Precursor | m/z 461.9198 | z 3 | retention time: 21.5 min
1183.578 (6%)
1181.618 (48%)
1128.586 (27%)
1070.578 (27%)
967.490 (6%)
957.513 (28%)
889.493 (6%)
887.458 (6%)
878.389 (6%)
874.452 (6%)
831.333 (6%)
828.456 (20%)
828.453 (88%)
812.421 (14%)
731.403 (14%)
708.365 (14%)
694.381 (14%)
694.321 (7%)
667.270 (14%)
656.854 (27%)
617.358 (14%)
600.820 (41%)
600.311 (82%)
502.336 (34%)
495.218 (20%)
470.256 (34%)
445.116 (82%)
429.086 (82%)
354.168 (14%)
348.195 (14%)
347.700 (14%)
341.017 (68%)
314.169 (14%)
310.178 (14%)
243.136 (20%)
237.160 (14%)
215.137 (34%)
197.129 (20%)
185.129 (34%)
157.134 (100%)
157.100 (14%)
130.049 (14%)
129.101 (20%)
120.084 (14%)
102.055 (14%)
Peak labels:
- y5, 502.336
- y6, 617.358
- y7, 731.403
- y8, 828.456
- y9, 957.513
- y10, 1070.578
- y11++, 600.311
- y12++, 656.854
- b2, 185.129
- b3, 314.169
- y1-H2O, 129.101
- y9-H2O++, 470.256
- y11-H2O, 1181.618
- a2, 157.134
- imm(E), 102.055
Putative peptide: ALELEPNDGGIKK
Match probability: 99%
Modified residues: none
Elemental formula: C60H102N16O21
Precursor error: -2.1 ppm
Share of listed intensity explained: 42%
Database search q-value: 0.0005
From protein: peptidylprolyl isomerase (LOC101510309, A0A1S2YSE9)
Taxon: Cicer arietinum
Stretches of unproven order: G9-K13

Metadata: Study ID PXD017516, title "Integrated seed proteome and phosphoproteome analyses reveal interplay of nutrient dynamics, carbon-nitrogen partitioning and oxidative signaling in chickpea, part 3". The sample originates from Cicer arietinum. Recorded for this sample: material: seed; extract: TiO2 phosphopeptide enrichment. The protease used was trypsin. Run on TripleTOF 6600.